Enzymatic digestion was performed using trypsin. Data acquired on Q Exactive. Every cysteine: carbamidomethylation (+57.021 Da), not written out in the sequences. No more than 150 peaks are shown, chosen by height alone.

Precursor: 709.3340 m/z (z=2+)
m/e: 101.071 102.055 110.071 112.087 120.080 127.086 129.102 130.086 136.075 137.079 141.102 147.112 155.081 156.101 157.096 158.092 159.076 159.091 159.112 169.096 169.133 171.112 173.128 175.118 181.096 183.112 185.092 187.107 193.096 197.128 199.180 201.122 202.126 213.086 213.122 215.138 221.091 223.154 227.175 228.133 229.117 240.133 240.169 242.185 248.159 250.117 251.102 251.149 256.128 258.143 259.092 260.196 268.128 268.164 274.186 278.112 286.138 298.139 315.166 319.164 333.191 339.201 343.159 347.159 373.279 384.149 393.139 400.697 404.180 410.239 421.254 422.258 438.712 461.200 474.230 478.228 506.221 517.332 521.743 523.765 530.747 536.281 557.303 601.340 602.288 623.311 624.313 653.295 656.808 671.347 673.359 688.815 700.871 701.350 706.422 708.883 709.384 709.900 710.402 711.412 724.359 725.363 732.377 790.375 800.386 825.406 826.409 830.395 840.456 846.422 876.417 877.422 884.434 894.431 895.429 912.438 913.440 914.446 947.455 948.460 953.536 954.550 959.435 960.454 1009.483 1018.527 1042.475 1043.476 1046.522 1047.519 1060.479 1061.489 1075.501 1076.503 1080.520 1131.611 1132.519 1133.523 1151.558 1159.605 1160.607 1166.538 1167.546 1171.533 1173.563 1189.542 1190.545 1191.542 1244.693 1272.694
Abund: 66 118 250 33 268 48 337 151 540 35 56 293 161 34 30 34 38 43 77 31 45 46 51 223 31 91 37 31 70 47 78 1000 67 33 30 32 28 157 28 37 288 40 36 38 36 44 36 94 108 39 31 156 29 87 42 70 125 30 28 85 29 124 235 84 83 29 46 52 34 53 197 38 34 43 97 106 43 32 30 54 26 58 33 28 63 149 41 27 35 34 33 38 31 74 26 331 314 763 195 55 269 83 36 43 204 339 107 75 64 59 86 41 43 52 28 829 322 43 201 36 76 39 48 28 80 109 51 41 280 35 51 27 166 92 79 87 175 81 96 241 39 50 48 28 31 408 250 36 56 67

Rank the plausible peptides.
DLGGYSTTSDFVR
ID confidence: very high

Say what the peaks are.
112.09 imm(R-NH3), 120.08 imm(F), 136.08 imm(Y), 137.08 imm(Y) isotope, 158.09 y1-NH3, 171.11 LG internal, 175.12 y1, 193.10 GY-CO internal, 201.12 a2, 202.13 a2 isotope, 221.09 GY internal, 228.13 LGG internal, 229.12 b2, 251.10 YS internal, 258.14 a3, 268.13 b3-H2O, 274.19 y2, 278.11 GGY internal, 286.14 b3, 315.17 a4, 343.16 b4, 421.25 y3, 422.26 y3 isotope, 478.23 a5, 506.22 b5, 536.28 y4, 623.31 y5, 624.31 y5 isotope, 724.36 y6, 725.36 y6 isotope, 825.41 y7, 826.41 y7 isotope, 894.43 y8-H2O, 895.43 y8-H2O isotope, 912.44 y8, 913.44 y8 isotope, 914.45 y8 2nd isotope, 1075.50 y9, 1076.50 y9 isotope, 1132.52 y10, 1133.52 y10 isotope, 1171.53 y11-H2O, 1189.54 y11, 1190.55 y11 isotope, 1191.54 y11 2nd isotope
Probably mixed in: RATVENEFVLLK (2+, m/z 709.90): 147.11 y1, 260.20 y2, 373.28 y3, 557.30 b5, 671.35 b6, 800.39 b7, 947.46 b8, 1046.52 b9, 1159.61 b10, 1272.69 b11